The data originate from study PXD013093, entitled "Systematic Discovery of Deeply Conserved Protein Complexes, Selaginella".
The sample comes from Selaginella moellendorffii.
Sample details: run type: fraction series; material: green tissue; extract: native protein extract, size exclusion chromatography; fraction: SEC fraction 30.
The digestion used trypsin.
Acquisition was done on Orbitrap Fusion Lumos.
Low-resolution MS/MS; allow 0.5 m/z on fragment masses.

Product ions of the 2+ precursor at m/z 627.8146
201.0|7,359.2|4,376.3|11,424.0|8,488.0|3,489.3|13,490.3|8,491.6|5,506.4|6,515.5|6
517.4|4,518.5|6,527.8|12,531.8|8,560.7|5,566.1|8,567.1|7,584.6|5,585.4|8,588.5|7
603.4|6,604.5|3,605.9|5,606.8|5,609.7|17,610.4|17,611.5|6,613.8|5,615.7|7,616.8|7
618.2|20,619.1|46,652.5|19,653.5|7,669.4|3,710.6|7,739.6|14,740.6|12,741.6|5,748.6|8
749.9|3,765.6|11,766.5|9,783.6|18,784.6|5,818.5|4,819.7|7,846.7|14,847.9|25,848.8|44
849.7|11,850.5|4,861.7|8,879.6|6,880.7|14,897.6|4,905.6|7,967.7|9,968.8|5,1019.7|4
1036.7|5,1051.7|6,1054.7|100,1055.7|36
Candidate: SISSDIYLGDGK (confident, 99%)
Modifications: none; Molecular formula: C54H87N13O21; Calculated monoisotopic mass: 1253.6139 Da; Precursor error: +0.6 ppm; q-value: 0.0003; Protein match: Peptidase S8/S53 domain-containing protein (SELMODRAFT_134229, D8T8C3); Protein's organism: Selaginella moellendorffii; Residues whose order the peaks leave open: S1-I2, G9-D10, G11-K12
Assigned peaks:
  359.2 y4-NH3
  376.3 y4
  489.3 y5
  527.8 y10²⁺
  585.4 b6-H2O
  603.4 b6
  619.1 p-H2O²⁺
  652.5 y6
  653.5 y6 13C
  748.6 y7-NH3 or b7-H2O
  765.6 y7
  766.5 b7
  861.7 b8-H2O
  879.6 b8
  880.7 y8
  967.7 y9
  968.8 y9 13C
  1036.7 y10-H2O
  1051.7 b10
  1054.7 y10
  1055.7 y10 13C